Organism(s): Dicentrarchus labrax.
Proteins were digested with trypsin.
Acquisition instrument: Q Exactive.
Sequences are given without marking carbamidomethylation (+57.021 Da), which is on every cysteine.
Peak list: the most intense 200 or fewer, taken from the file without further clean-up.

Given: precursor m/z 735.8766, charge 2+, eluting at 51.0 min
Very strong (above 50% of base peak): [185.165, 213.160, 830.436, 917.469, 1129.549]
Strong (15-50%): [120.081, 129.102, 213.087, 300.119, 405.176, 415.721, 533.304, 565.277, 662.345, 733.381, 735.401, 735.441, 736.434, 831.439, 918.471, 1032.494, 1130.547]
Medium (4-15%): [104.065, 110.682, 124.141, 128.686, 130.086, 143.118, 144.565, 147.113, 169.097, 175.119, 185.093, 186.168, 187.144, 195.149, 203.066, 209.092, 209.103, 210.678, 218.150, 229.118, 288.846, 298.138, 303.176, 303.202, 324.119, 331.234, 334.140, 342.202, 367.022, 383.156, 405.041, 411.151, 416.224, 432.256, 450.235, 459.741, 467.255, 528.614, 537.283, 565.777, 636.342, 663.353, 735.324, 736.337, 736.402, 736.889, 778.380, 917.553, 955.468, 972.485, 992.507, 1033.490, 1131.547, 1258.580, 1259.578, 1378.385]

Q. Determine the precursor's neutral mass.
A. Applying (m/z − 1.00728) × 2 yields 1469.739 Da.

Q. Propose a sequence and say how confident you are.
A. LVEPDSPAETSGLR
Estimated confidence: almost certain, 99%
Close rivals: none close

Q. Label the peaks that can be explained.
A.
  169.097 PA internal
  175.119 y1
  185.093 SP internal
  185.165 a2
  186.168 a2 isotope
  195.149 b2-H2O
  203.066 DS internal
  213.087 PD internal
  213.160 b2
  229.118 VE internal
  298.138 PAE internal
  300.119 PDS internal
  342.202 b3
  415.721 y8++
  416.224 y8++ isotope
  432.256 y4
  450.235 y9-H2O++
  533.304 y5
  565.277 y11++
  565.777 y11++ isotope
  662.345 y6
  663.353 y6 isotope
  733.381 y7
  830.436 y8
  831.439 y8 isotope
  917.469 y9
  918.471 y9 isotope
  1032.494 y10
  1033.490 y10 isotope
  1129.549 y11
  1130.547 y11 isotope
  1131.547 y11 2nd isotope
  1258.580 y12
  1259.578 y12 isotope

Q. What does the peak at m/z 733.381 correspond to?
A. m/z 733.381 is y7: the last 7 residues (AETSGLR), charge 1+.

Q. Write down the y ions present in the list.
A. y1, y4, y5, y6, y7, y8, y9, y10, y11 and y12.